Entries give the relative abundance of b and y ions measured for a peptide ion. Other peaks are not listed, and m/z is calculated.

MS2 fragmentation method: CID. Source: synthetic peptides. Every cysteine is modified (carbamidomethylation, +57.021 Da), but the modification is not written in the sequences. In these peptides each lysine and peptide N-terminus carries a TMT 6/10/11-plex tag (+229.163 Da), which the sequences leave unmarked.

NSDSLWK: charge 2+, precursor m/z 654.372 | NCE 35
{762.471, 100%} = y4
{546.272, 96%} = b3
{376.276, 29%} = y1
{562.355, 27%} = y2
{746.388, 21%} = b5
{633.304, 20%} = b4
{932.468, 17%} = b6
{964.530, 16%} = y6
{877.498, 10%} = y5
{675.439, 9%} = y3
{344.213, 8%} = b1
{431.245, 8%} = b2

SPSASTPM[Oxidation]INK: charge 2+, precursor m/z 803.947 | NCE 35
{760.404, 100%} = b6
{847.491, 84%} = y5
{1290.693, 68%} = y10
{317.202, 60%} = b1
{645.850, 47%} = y10 2+
{659.356, 36%} = b5
{490.319, 33%} = y2
{1035.571, 31%} = y7
{572.324, 30%} = b4
{376.276, 29%} = y1
{750.438, 21%} = y4
{948.539, 20%} = y6
{1117.576, 17%} = b9
{603.403, 14%} = y3
{1231.619, 14%} = b10
{501.287, 12%} = b3
{1004.492, 9%} = b8
{424.249, 7%} = y5 2+
{1106.608, 7%} = y8
{474.773, 5%} = y6 2+
{553.807, 4%} = y8 2+
{1193.640, 4%} = y9
{597.323, 1%} = y9 2+

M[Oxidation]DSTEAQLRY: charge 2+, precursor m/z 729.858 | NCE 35
{967.484, 100%} = y8
{639.321, 64%} = b9 2+
{650.362, 58%} = y5
{492.233, 35%} = b2
{809.355, 32%} = b5
{1082.511, 17%} = y9
{880.392, 16%} = b6
{1008.451, 12%} = b7
{680.312, 10%} = b4
{579.265, 8%} = b3
{377.206, 6%} = b1
{779.405, 6%} = y6
{1121.535, 6%} = b8
{451.266, 4%} = y3
{338.182, 3%} = y2
{440.730, 3%} = y7 2+

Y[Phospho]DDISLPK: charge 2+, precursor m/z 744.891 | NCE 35
{473.328, 100%} = y2
{703.254, 64%} = b3
{786.529, 45%} = y5
{588.227, 30%} = b2
{901.556, 24%} = y6
{1016.454, 22%} = b6
{816.338, 18%} = b4
{673.445, 16%} = y4
{376.276, 15%} = y1
{586.413, 12%} = y3
{903.370, 6%} = b5
{1113.507, 4%} = b7

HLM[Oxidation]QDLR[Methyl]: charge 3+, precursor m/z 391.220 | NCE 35
{435.721, 100%} = b5 2+
{302.219, 79%} = y2
{367.229, 34%} = b1
{314.178, 29%} = b3 2+
{545.304, 28%} = y4
{403.215, 26%} = y6 2+
{480.313, 19%} = b2
{346.673, 13%} = y5 2+
{240.660, 9%} = b2 2+
{378.207, 8%} = b4 2+
{417.246, 8%} = y3
{627.349, 6%} = b3
{189.135, 4%} = y1
{692.340, 4%} = y5
{184.118, 1%} = b1 2+
{273.156, 1%} = y4 2+
{492.263, 1%} = b6 2+

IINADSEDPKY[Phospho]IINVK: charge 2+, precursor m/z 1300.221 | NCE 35
{1087.547, 100%} = b8
{1512.896, 57%} = y8
{756.445, 43%} = b5
{1415.843, 23%} = y7
{1843.997, 16%} = y11
{972.520, 13%} = b7
{1072.556, 10%} = y14 2+
{1129.098, 8%} = y15 2+
{1112.587, 7%} = b15 2+
{589.387, 6%} = y3
{456.338, 5%} = b2
{570.381, 5%} = b3
{922.502, 5%} = y11 2+
{376.276, 4%} = y1
{641.418, 4%} = b4
{702.471, 4%} = y4
{815.555, 4%} = y5
{1058.585, 4%} = y6
{1063.053, 4%} = b14 2+
{1627.922, 4%} = y9
{843.477, 3%} = b6
{1015.534, 3%} = y13 2+
{1184.600, 3%} = b9
{1541.858, 3%} = b10
{475.344, 2%} = y2
{814.465, 2%} = y9 2+
{892.947, 2%} = b11 2+
{949.489, 2%} = b12 2+
{1006.031, 2%} = b13 2+
{1897.971, 2%} = b12
{1959.024, 2%} = y12
{878.986, 1%} = y10 2+
{1756.965, 1%} = y10
{1784.887, 1%} = b11